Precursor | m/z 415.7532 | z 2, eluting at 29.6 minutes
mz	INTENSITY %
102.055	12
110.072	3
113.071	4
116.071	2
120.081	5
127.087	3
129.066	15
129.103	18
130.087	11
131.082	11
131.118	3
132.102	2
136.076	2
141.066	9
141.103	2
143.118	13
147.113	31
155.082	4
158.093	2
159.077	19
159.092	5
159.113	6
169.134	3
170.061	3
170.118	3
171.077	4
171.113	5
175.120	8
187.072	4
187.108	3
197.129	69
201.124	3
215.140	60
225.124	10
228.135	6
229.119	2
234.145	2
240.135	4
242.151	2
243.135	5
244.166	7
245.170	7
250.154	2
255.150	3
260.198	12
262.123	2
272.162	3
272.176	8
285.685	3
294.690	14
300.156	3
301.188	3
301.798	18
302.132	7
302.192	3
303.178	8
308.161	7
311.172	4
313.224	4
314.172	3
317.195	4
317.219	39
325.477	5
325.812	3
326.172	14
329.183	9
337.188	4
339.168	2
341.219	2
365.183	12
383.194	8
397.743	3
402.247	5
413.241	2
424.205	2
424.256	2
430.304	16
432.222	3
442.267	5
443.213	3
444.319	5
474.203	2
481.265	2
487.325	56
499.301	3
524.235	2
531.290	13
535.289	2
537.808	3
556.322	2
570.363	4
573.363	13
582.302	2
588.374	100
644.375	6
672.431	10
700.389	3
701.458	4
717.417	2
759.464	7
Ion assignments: 147.113 y1; 260.198 y2; 573.363 y5; 672.431 y6; 759.464 y7; 159.077 b2; 329.183 b4; 129.103 y1-18; 130.087 y1-17; 141.066 b2-18; 240.135 b3-18; 311.172 b4-18; 131.082 a2; 301.188 a4; 102.055 imm(E)
Proposed peptide: ASVAEILK - fair; or ASVEALIK - speculative; or ASVEAILK - speculative
Measured neutral mass: 829.492 Da

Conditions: Proteolysis: trypsin. Spectra were recorded on Orbitrap Exploris 480 using HCD fragmentation.